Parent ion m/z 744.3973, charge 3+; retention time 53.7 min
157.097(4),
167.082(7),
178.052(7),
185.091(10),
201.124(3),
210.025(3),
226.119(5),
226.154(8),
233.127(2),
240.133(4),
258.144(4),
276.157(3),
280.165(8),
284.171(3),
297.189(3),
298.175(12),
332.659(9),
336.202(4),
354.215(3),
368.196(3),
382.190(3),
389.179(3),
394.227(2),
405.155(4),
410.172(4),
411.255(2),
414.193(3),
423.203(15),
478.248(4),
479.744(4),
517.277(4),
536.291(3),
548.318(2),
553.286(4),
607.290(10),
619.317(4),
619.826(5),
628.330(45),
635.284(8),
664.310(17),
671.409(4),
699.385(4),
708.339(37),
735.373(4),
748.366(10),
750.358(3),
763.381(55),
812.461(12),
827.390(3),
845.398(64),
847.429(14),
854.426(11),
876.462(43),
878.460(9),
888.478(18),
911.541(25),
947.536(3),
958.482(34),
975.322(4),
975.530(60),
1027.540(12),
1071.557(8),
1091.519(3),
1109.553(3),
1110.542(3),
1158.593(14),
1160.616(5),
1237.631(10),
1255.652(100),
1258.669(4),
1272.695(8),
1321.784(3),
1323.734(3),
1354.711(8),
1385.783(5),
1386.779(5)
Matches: none found

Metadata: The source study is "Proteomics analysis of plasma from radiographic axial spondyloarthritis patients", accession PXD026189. The sample under study is from Homo sapiens. Recorded for this sample: material: depleted plasma; treatment: adalimumab; clinical group: axial spondyloarthritis, responder. Protease used: trypsin. Note that the instrument was Q Exactive HF.